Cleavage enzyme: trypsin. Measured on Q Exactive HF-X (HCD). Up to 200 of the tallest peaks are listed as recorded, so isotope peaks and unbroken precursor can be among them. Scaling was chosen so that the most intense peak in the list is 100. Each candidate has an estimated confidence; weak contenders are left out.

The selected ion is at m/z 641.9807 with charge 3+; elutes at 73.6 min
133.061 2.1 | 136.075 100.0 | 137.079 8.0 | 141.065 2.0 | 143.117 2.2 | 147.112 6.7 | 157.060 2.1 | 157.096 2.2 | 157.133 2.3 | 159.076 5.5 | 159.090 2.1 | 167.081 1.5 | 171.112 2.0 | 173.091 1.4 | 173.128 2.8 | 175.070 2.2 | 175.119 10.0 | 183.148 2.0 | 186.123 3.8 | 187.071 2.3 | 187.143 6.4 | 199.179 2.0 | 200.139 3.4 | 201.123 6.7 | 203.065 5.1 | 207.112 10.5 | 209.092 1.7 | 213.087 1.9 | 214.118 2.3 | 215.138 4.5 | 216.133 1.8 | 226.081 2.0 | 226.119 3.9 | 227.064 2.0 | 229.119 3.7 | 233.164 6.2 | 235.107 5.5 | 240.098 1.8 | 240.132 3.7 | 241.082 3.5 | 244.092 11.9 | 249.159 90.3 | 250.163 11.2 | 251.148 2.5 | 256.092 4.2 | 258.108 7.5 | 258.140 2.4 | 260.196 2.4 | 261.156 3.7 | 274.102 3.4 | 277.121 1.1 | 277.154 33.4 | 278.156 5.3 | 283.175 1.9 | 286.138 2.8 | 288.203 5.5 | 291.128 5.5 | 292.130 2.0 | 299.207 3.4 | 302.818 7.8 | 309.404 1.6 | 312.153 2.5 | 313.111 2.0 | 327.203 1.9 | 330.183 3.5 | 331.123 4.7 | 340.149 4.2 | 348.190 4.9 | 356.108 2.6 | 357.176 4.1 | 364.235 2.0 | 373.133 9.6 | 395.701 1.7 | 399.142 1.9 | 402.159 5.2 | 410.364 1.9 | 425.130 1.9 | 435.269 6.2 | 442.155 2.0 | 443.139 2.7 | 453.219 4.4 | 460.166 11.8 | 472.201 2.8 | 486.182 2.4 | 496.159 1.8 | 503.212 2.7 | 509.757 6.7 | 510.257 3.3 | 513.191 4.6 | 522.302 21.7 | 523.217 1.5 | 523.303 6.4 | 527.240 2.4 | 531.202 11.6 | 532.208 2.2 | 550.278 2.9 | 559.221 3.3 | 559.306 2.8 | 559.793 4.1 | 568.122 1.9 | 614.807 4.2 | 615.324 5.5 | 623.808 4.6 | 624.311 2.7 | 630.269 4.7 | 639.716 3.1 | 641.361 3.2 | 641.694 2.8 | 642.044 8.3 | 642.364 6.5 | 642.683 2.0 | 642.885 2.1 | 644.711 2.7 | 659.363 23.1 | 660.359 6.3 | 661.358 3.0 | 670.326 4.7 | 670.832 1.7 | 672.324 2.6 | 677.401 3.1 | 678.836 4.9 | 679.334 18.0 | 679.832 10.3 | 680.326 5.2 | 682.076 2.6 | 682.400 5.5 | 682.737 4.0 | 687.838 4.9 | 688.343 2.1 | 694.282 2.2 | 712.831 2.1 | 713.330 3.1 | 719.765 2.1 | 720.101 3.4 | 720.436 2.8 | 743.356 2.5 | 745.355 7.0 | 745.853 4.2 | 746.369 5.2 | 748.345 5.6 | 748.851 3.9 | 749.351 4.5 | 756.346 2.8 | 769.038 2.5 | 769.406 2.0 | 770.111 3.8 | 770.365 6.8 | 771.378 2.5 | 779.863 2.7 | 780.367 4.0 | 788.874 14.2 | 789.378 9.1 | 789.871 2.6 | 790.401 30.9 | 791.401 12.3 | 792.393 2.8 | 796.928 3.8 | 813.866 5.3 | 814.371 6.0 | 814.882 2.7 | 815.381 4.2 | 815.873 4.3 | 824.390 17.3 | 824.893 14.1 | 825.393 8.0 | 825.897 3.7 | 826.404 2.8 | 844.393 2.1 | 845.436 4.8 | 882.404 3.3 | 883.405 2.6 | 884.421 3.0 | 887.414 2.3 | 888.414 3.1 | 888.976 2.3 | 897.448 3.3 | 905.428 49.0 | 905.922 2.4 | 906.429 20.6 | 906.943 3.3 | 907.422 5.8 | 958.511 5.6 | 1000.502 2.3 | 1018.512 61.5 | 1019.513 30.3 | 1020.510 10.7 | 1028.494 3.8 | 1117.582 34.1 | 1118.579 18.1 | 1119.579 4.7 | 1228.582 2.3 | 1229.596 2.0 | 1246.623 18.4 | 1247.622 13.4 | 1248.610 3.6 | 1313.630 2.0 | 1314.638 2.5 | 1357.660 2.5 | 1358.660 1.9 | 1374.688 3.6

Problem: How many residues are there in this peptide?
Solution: Length: 16 residues.

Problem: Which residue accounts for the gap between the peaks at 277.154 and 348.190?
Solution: It works out to 71.036, which fits alanine (A) (residue mass 71.037).

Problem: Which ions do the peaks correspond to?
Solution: 175.119 is y1 +R; 288.203 is y2 +L; 435.269 is y3 +F; 522.302 is y4 +S; 659.363 is y5 +H; 330.183 is y5(2+); 790.401 is y6 +M; 395.701 is y6(2+); 905.428 is y7 +D; 453.219 is y7(2+); 1018.512 is y8 +L; 509.757 is y8(2+); 1117.582 is y9 +V; 1246.623 is y10 +E; 623.808 is y10(2+); 1374.688 is y11 +Q; 687.838 is y11(2+); 745.355 is y12(2+) +D; 788.874 is y13(2+) +S; 824.390 is y14(2+) +A; 277.154 is b2 +LY; 348.190 is b3 +A; 887.414 is y7-H2O; 1000.502 is y8-H2O; 614.807 is y10-H2O(2+); 1357.660 is y11-NH3; 678.836 is y11-H2O(2+); 679.334 is y11-NH3(2+); 779.863 is y13-H2O(2+); 780.367 is y13-NH3(2+); 815.873 is y14-NH3(2+); 888.414 is b8-H2O; 249.159 is a2; 141.065 is internal AS-H2O; 159.076 is internal AS; 175.070 is internal SD-CO; 201.123 is internal EV-CO; 203.065 is internal SD; 207.112 is internal YA-CO; 229.119 is internal EV; 233.164 is internal FL-CO; 235.107 is internal YA; 240.098 is internal QE-H2O; 244.092 is internal DQ; 256.092 is internal ASD-H2O; 258.108 is internal QE; 261.156 is internal FL; 274.102 is internal ASD; 313.111 is internal SDQ-H2O; 331.123 is internal SDQ; 357.176 is internal QEV; 373.133 is internal DQE; 402.159 is internal ASDQ; 460.166 is internal SDQE; 472.201 is internal DQEV; 136.075 is Imm-Y; 137.079 is Imm-Y iso1; 250.163 is a2 iso1; 278.156 is b2 iso1; 510.257 is y8(2+) iso1; 523.303 is y4 iso1; 624.311 is y10(2+) iso1; 679.832 is y11-NH3(2+) iso1; 688.343 is y11(2+) iso1; 745.853 is y12(2+) iso1; 789.378 is y13(2+) iso1; 791.401 is y6 iso1; 824.893 is y14(2+) iso1; 825.393 is y14(2+) iso2; 825.897 is y14(2+) iso3; 906.429 is y7 iso1; 1019.513 is y8 iso1; 1020.510 is y8 iso2; 1118.579 is y9 iso1; 1119.579 is y9 iso2; 1247.622 is y10 iso1; 1358.660 is y11-NH3 iso1

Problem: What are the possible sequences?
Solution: LYASDQEVLDMHSFLR - 99%

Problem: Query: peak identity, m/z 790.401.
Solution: Assignment for m/z 790.401: y6, i.e. the last 6 residues (MHSFLR), charge 1+.

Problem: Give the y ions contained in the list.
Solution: y1, y2, y3, y4, y5, y6, y7, y8, y9, y10, y11, y12, y13 and y14.

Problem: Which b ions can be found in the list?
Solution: b2 and b3.